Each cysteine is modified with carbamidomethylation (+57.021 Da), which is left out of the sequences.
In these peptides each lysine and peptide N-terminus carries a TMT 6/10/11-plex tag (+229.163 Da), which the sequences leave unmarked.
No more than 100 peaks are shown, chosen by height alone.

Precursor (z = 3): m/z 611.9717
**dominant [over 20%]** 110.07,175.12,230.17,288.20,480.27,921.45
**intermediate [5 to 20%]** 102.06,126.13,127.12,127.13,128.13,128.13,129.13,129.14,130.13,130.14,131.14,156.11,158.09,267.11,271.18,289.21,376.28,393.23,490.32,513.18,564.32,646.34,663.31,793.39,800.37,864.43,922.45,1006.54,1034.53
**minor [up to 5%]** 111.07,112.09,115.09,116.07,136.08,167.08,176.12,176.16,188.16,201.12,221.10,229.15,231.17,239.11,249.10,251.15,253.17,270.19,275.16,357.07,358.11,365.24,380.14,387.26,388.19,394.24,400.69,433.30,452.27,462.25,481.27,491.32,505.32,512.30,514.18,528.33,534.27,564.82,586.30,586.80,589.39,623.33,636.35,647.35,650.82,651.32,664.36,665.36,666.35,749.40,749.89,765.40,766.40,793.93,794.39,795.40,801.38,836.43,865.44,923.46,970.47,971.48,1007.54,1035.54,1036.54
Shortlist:
* YSPSEAGLHEMDIR	very high
Mods: only the fixed ones
Elemental formula: C76[13C]4H125N20[15N]O26S
Calculated monoisotopic mass: 1832.8930 Da
Share of listed intensity explained: 86%
Cleavages seen: 10 of 13
Organism: Mus musculus
Annotation: 102.06: E immonium | 110.07: H immonium | 111.07: H immonium iso1 | 112.09: R-NH3 immonium | 126.13: reporter | 127.12: reporter | 127.13: reporter | 128.13: reporter | 128.13: reporter | 129.13: reporter | 129.14: reporter | 130.13: reporter | 130.14: reporter | 131.14: reporter | 136.08: Y immonium | 158.09: y1-NH3 | 175.12: y1 | 176.12: y1 iso1 | 230.17: intact tag | 231.17: intact tag iso1 | 239.11: HE-CO internal | 249.10: HE-H2O internal | 251.15: LH internal | 267.11: HE internal | 270.19: y2-H2O | 271.18: y2-NH3 | 288.20: y2 | 289.21: y2 iso1 | 365.24: a1 | 393.23: b1 | 394.24: b1 iso1 | 400.69: y6++ | 452.27: a2 | 462.25: b2-H2O | 480.27: b2 | 481.27: b2 iso1 | 513.18: HEMD internal | 514.18: HEMD internal iso1 | 534.27: y4 | 586.30: b9++ | 586.80: b9++ iso1 | 646.34: b4-H2O | 647.35: b4-H2O iso1 | 650.82: b10++ | 651.32: b10++ iso1 | 663.31: y5 | 765.40: a5 | 766.40: a5 iso1 | 793.39: b5 | 794.39: b5 iso1 | 795.40: b5 iso2 | 800.37: y6 | 801.38: y6 iso1 | 836.43: a6 | 864.43: b6 | 865.44: b6 iso1 | 921.45: b7 | 922.45: b7 iso1 | 923.46: b7 iso2 | 970.47: y8 | 971.48: y8 iso1 | 1006.54: a8 | 1007.54: a8 iso1 | 1034.53: b8 | 1035.54: b8 iso1 | 1036.54: b8 iso2

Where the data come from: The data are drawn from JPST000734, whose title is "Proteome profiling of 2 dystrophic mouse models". organism=Mus musculus. Sample conditions: strain: C57BL/6 background; material: tibialis anterior muscle; health: mixed: healthy and Duchenne muscular dystrophy models; multiplexed genotypes: wild type, mdx, mdx52 (3 mice each); fraction: IEF fraction 57. Protease: trypsin. Fragment spectra were generated by HCD and measured on Q Exactive.